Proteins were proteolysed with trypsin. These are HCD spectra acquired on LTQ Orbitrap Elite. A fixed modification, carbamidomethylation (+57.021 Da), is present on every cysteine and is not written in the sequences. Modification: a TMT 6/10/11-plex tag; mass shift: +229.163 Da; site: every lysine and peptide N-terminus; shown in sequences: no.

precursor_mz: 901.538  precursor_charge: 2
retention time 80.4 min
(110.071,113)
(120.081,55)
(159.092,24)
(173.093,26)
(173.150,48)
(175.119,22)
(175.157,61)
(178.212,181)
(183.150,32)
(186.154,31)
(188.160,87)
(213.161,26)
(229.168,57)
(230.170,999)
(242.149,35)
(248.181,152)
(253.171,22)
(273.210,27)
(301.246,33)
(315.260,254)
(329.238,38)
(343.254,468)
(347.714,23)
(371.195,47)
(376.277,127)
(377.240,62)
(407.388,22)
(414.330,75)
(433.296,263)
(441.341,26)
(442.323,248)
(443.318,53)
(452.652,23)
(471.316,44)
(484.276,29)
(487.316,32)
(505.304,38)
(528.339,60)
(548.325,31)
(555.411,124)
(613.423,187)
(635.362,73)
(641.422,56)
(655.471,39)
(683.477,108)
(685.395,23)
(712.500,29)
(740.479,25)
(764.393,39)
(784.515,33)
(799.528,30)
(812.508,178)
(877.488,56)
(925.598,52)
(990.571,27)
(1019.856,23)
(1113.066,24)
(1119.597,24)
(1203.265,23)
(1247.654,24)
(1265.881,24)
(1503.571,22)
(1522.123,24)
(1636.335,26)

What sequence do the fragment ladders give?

The precursor m/z of 901.538 at charge 2+ translates to a neutral mass of 1801.061 Da.

In the y series, reading runs from the C-terminus and begins at water plus a proton (19.018):
y1 376.277: +357.259 = K(+229.16)
y2 433.296: +57.019 = G
y3 548.325: +115.029 = D
y4 635.362: +87.037 = S
y5 764.393: +129.031 = E
y6 877.488: +113.095 = L/I
y7 990.571: +113.083 = L/I
y8 1119.597: +129.026 = E
y9 1247.654: +128.057 = Q
Step from the final y ion to the whole peptide (MH+): 554.41 = a gap, left open

Reading from the N-terminal end, the b series starts at a proton (1.007):
b1 343.254: +342.247 = L/I with the terminal +229.16
b2 442.323: +99.069 = V
b3 555.411: +113.088 = L/I
b4 683.477: +128.066 = Q
b5 812.508: +129.031 = E
b6 925.598: +113.090 = L/I

Peptide: LVLQEILESDGK | calculated mass: 1801.060 Da. The steps do not tell L from I, so the letters chosen there are not shown by the ladders.

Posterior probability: 99%
Ions assigned:
ion	m/z
internal VL	213.161
intact tag	230.170
internal LQ	242.149
a_1	315.260
b_1	343.254
internal LQE	371.195
y_1	376.277
a_2	414.330
y_2	433.296
b_2	442.323
internal LQEI	484.276
y_3	548.325
b_3	555.411
y_4	635.362
a_4	655.471
b_4	683.477
y_5	764.393
a_5	784.515
b_5	812.508
y_6	877.488
b_6	925.598
y_7	990.571
y_8	1119.597
y_9	1247.654